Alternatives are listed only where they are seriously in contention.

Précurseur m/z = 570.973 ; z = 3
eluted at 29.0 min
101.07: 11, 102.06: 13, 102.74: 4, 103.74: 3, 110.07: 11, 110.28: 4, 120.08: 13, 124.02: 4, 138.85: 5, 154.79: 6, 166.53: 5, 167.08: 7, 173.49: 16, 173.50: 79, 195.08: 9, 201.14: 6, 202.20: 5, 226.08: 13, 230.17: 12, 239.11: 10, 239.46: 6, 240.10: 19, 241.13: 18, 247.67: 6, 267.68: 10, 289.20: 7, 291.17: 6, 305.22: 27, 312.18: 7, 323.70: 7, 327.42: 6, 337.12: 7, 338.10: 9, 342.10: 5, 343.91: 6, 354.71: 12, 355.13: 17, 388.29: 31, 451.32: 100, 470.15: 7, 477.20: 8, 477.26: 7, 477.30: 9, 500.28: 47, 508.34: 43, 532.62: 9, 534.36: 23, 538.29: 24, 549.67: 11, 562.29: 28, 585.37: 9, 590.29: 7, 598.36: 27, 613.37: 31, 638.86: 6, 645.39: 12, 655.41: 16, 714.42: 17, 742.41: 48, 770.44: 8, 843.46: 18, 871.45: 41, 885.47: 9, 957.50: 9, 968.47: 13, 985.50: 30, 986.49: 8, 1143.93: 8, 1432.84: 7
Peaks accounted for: Imm-Q at 101.07, Imm-E at 102.06, b2-NH3 at 241.13, y2-NH3 2+ at 291.17, cleaved tag at 305.22, y1 at 451.32, b4 at 500.28, y2-CH4SO at 534.36, a5 at 585.37, y2 at 598.36, b5 at 613.37, a6 at 714.42, b6 at 742.41, a7 at 843.46, b7 at 871.45, a8 at 957.50, b8-NH3 at 968.47, b8 at 985.50
Match: TRLELEENQM(+15.99)K(+304.21)
Probability correct: 0.99
Modifications: oxidation on M10 and a TMTpro tag on K11; Molecular formula: C65[13C]7H124N18[15N]2O25S; Calculated monoisotopic mass: 1709.8943 Da; Matched intensity: 45%; Backbone bonds with an ion: 7 of 10; From protein: ATP-binding cassette sub-family F member 2 (Abcf2, Q99LE6); Measured neutral mass: 1709.897 Da; Order not fixed by the main ion series: T1-E4

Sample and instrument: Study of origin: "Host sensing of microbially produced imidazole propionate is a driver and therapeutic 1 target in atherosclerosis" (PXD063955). Sample species: Mus musculus. Digestion: trypsin. Setup: Orbitrap Fusion, HCD.